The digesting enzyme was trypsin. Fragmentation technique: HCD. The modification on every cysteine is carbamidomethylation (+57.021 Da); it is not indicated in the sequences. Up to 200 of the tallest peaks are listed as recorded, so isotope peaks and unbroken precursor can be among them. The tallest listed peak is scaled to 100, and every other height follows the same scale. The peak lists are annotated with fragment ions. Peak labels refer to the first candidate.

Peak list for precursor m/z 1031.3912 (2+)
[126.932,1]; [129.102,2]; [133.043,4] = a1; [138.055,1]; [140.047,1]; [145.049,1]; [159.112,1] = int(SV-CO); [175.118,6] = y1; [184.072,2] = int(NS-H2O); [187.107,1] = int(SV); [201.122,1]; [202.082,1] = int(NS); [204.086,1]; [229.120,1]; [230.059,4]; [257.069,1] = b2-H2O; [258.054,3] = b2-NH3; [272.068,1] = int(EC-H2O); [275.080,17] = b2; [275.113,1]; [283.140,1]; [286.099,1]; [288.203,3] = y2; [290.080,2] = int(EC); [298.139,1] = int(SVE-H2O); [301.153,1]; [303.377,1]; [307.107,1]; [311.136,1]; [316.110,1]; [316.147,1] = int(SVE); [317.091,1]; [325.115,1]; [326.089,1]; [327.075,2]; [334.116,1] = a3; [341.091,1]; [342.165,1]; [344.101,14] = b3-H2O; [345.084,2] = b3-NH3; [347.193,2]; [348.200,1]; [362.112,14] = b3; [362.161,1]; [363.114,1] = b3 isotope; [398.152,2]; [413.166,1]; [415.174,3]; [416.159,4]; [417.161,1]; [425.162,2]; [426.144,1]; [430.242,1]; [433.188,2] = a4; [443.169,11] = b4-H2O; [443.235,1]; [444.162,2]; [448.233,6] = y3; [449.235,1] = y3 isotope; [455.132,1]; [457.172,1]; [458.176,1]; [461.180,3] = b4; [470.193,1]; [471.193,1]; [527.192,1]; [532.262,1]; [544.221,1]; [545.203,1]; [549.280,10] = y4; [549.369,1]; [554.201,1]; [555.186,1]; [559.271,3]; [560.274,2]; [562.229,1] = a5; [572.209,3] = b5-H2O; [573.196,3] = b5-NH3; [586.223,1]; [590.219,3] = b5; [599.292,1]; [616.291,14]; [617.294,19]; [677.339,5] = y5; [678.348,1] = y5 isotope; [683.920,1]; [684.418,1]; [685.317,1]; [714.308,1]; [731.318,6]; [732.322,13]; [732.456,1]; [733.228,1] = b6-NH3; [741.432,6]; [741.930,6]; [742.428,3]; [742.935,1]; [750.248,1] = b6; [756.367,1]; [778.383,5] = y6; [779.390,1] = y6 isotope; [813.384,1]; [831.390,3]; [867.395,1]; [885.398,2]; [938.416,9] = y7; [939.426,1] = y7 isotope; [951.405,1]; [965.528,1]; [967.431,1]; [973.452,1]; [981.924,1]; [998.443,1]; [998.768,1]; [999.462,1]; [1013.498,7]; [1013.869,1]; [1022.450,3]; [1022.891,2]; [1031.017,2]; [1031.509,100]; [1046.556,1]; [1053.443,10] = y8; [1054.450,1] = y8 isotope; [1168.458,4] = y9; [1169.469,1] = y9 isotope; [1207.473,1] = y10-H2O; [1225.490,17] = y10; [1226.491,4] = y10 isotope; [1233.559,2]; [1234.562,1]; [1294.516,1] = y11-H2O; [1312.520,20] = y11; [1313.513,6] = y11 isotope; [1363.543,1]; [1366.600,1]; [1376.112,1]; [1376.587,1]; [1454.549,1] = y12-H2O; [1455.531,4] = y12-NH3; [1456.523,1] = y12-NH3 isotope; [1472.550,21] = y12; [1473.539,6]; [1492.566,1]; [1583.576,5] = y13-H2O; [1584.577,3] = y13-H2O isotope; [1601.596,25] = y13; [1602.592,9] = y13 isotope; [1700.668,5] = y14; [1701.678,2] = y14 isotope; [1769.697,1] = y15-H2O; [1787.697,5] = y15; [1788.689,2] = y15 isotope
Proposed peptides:
  CNSVECSGDDCTQTCLR, firm
Molecular formula: C75H124N26O34S4 | Monoisotopic mass: 2060.7656 Da | Precursor mass error: +1.1 ppm | Bond coverage: 15 of 16 | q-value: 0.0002 | Observed mass: 2060.768 Da